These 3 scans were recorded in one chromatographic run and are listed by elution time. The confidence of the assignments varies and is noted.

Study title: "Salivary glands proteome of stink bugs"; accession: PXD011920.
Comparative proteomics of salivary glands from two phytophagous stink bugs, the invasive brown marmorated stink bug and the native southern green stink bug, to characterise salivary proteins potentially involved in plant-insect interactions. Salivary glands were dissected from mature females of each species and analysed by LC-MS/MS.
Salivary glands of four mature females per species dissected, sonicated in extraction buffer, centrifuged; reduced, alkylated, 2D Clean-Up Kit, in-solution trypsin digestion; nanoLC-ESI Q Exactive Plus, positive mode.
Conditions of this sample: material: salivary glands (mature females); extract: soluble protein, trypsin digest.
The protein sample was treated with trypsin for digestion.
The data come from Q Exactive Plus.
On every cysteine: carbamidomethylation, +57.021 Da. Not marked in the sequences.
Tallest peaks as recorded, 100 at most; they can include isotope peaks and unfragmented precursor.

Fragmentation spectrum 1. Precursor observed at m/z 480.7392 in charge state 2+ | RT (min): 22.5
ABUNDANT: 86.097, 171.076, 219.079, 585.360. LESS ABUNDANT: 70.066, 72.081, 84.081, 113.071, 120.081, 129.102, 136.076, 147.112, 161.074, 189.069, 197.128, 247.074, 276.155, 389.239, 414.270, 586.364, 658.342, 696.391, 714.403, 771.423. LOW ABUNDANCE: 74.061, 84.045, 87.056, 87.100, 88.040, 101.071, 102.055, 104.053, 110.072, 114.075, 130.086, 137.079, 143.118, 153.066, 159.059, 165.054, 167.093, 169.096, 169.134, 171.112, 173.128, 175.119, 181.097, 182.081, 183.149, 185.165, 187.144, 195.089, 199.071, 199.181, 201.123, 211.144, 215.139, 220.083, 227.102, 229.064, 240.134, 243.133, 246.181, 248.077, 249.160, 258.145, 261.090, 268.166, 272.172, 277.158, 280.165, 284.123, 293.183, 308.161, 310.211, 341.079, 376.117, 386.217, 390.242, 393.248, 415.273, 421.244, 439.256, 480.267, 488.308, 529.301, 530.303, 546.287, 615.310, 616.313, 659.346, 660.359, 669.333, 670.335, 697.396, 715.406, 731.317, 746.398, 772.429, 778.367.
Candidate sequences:
* DMEPVLEK, probability 95%
Marked peaks: 70.07 [immonium P], 72.08 [immonium V], 84.05 [immonium E-H2O], 84.08 [immonium K-NH3], 86.10 [immonium L/I], 87.10 [immonium L/I isotope], 88.04 [a1], 102.06 [immonium E], 104.05 [immonium M], 129.10 [y1-H2O], 130.09 [y1-NH3], 147.11 [y1], 169.13 [int. PV-CO], 197.13 [int. PV], 215.14 [int. LE-CO], 219.08 [a2], 220.08 [a2 isotope], 227.10 [int. EP], 229.06 [b2-H2O], 243.13 [int. LE], 247.07 [b2], 248.08 [b2 isotope], 258.15 [y2-H2O], 261.09 [int. ME], 276.16 [y2], 277.16 [y2 isotope], 293.18 [y5++], 310.21 [int. PVL], 376.12 [b3], 389.24 [y3], 390.24 [y3 isotope], 439.26 [int. EPVL], 488.31 [y4], 585.36 [y5], 586.36 [y5 isotope], 696.39 [y6-H2O], 697.40 [y6-H2O isotope], 714.40 [y6], 715.41 [y6 isotope]

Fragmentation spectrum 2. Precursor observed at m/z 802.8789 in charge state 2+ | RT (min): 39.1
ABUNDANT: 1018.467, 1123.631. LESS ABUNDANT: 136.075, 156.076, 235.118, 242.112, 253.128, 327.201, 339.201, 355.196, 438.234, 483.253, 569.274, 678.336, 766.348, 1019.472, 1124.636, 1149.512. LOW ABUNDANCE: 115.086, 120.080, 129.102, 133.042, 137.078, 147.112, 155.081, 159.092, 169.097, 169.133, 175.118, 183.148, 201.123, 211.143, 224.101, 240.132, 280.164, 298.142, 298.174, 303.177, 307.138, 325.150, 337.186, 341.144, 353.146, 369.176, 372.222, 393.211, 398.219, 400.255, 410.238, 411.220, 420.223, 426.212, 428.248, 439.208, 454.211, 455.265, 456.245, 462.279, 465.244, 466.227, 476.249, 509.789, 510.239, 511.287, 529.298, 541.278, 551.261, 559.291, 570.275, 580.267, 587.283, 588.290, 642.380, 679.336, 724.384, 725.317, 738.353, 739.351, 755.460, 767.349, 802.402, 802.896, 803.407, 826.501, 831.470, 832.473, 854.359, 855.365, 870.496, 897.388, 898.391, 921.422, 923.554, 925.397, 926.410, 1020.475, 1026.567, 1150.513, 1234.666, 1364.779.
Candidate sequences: not identified

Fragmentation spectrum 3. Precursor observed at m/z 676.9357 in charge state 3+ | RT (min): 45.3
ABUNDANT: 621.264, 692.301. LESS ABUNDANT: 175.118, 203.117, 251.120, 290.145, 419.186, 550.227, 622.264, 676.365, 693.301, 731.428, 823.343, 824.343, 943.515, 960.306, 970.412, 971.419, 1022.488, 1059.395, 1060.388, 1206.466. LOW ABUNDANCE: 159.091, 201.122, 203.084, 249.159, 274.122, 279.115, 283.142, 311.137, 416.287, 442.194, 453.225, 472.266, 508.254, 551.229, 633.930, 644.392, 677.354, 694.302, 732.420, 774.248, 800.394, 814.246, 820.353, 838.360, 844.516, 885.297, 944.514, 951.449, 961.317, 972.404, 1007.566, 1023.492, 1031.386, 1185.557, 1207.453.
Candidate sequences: unknown